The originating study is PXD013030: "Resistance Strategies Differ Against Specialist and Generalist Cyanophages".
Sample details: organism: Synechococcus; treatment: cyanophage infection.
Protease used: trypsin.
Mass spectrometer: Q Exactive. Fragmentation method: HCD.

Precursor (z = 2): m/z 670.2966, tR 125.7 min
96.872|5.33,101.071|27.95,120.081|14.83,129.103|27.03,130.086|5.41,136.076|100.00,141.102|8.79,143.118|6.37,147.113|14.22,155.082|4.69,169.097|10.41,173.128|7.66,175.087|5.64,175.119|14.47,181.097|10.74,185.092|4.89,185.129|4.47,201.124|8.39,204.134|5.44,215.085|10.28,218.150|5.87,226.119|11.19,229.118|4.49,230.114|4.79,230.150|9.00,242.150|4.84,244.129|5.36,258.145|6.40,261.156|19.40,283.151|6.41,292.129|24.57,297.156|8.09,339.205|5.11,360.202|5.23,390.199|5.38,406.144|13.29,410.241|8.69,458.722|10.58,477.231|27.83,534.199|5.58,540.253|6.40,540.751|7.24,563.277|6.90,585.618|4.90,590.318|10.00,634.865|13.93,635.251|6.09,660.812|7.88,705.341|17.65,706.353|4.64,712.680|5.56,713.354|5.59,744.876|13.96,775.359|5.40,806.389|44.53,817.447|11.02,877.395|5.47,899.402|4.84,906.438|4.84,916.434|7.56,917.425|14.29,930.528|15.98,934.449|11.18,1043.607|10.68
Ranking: {"C[Pyro-carbamidomethyl]VYQTDISENK": "likely, 70%"}
Observed mass: 1338.579 Da
Peaks accounted for: Imm-Q at 101.071, y1-18 at 129.103, y1-17 at 130.086, Imm-Y at 136.076, y1 at 147.113, IS-28 internal at 173.128, IS internal at 201.124, a2 at 215.085, DI internal at 229.118, QT internal at 230.114, y2-17 at 244.129, y2 at 261.156, YQ internal at 292.129, y3 at 390.199, b3 at 406.144, y8-18^2 at 458.722, y4 at 477.231, b4 at 534.199, y9-18^2 at 540.253, y9-17^2 at 540.751, y5 at 590.318, b5 at 635.251, y6 at 705.341, y7 at 806.389, y8-18 at 916.434, y8-17 at 917.425, y8 at 934.449